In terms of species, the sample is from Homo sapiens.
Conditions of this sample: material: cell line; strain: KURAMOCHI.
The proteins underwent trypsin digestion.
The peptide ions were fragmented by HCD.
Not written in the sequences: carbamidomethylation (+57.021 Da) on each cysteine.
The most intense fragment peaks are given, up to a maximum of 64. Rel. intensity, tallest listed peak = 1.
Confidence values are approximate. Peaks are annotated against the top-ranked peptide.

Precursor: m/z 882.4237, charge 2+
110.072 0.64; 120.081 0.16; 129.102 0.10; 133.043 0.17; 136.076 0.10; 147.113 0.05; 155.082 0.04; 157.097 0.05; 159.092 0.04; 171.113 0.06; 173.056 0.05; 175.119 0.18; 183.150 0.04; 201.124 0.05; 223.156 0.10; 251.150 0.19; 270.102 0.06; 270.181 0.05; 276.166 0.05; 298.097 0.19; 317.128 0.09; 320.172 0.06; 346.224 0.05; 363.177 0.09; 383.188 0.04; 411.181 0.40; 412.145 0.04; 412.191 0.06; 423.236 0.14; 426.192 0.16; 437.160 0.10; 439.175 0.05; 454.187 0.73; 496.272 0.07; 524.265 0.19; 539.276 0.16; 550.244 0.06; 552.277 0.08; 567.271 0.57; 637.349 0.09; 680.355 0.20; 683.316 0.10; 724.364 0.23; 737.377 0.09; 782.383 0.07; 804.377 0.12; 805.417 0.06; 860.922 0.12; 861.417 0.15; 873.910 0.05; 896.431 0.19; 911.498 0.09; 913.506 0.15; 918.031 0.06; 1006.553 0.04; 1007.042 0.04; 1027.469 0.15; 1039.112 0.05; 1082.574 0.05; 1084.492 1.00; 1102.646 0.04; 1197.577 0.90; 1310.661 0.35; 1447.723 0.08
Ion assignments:
175.119: y1
276.166: y2
423.236: y3
552.277: y4
683.316: y5
782.383: y6
896.431: y7
1027.469: y8
1084.492: y9
1197.577: y10
1310.661: y11
1447.723: y12
724.364: y12 2+
804.377: y13 2+
157.097: b1
317.128: b2
454.187: b3
567.271: b4
680.355: b5
737.377: b6
129.102: a1
426.192: a3
539.276: a4
873.910: prec-NH3 2+
171.113: int(LG)
223.156: int(HL-CO)
251.150: int(HL)
270.102: int(CH-CO)
298.097: int(CH)
411.181: int(CHL)
524.265: int(CHLL)
110.072: imm(H)
120.081: imm(F)
133.043: imm(C(cam))
Likeliest peptide: [Carbamyl]-LCHLLGMNVMEFTR
P(correct): 0.99
Monoisotopic mass: 1762.8317 Da
Matched intensity: 80%
Source protein: Myosin-10 (MYH10, P35580)
Location: 381-394
Protein's organism: Homo sapiens
Measured neutral mass: 1762.833 Da